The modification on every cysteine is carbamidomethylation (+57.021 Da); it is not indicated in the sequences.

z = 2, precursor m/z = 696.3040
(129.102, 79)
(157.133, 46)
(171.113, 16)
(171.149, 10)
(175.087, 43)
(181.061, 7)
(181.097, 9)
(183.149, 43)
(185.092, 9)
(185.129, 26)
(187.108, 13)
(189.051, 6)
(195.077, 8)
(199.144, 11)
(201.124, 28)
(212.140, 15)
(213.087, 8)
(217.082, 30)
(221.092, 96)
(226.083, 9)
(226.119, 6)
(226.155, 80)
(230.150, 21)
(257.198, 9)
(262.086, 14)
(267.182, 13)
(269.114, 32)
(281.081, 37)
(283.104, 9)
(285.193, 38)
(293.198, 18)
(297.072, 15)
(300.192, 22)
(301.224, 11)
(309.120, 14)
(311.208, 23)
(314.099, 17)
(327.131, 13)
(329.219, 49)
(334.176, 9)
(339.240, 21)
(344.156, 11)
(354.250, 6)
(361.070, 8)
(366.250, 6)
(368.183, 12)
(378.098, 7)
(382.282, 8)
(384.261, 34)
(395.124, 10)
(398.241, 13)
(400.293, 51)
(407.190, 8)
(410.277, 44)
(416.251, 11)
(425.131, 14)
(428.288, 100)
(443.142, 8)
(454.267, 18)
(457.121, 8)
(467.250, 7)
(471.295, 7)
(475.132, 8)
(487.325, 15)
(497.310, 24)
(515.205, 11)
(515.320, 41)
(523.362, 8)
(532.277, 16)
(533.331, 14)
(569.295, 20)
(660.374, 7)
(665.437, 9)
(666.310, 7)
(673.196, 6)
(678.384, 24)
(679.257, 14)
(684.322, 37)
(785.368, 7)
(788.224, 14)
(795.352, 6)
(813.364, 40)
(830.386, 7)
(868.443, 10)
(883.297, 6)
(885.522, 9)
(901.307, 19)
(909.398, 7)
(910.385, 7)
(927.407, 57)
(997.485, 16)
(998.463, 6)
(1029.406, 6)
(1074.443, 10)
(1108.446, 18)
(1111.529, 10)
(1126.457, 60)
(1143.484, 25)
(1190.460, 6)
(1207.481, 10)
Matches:
- LAPKIDDDENM(ox)D [90%]
Formula: C56H90N14O25S | Monoisotopic mass: 1390.5922 Da | Mass error: +0.9 ppm | Intensity explained: 15% | Bonds covered: 6 of 11 | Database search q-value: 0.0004 | From protein: Proliferating cell nuclear antigen (pcn-1, O02115) | Position in protein: 252-263 | Taxon: Caenorhabditis elegans | Neutral mass: 1390.593 Da | Order not fixed by the main ion series: L1-A2, P3-K4, M11-D12
Assignments:
mz,ion
157.133,a2
185.129,b2
217.082,y2-CH4SO
281.081,y2
378.098,y3-NH3
382.282,a4
395.124,y3
410.277,b4
523.362,b5
868.443,b8
997.485,b9
1111.529,b10
1143.484,y10-CH4SO
1190.460,y10-NH3
1207.481,y10

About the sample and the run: The material is from Caenorhabditis elegans. The sample: strain: syp-4::ha(ie29); gfp::cosa-1(meIs8); genotype: HA-tagged SYP-4, GFP-tagged COSA-1; material: meiotic nuclei from germline; time: young adult (48 hours after L1); medium: peptone-enriched nematode growth medium with E. coli OP50; treatment: bait: anti-HA antibody (SYP-4::HA); extract: anti-HA immunoprecipitation, in-gel digestion. The digestion used chymotrypsin.